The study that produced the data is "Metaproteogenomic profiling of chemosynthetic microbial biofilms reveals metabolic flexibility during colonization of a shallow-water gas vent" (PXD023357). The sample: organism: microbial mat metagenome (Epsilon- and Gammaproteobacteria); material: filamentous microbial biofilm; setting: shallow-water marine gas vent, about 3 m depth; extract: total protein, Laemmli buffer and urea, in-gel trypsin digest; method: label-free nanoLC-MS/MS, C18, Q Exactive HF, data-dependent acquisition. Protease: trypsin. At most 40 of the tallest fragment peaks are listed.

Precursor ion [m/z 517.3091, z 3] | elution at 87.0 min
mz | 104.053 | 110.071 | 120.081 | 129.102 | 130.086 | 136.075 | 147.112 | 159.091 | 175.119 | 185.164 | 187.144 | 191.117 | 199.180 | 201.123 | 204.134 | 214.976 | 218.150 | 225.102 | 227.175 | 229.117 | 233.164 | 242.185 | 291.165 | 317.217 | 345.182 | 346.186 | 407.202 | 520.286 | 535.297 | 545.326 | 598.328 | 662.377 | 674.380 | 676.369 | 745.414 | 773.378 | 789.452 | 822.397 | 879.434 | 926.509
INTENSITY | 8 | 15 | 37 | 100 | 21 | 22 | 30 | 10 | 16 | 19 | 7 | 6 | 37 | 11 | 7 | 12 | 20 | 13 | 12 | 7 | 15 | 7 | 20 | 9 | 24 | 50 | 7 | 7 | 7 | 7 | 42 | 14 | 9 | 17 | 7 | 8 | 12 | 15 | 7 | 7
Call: ILKPTAHIMVEVAK, 99%
PTMs: none; Elemental formula: C71H124N18O18S; Calculated mass: 1548.9062 Da; Precursor error: -0.5 ppm; Share of listed intensity explained: 53%; Cleavages seen: 9 of 13
Assignments:
129.102: y1-H2O
598.328: y11^2
199.180: a2
147.112: y1
130.086: y1-NH3
218.150: y2
676.369: y6
110.071: immonium H
662.377: y12^2
227.175: b2
789.452: y7
201.123: y2-NH3
317.217: y3
104.053: immonium M
545.326: y5
926.509: y8
407.202: internal PTAH
520.286: internal PTAHI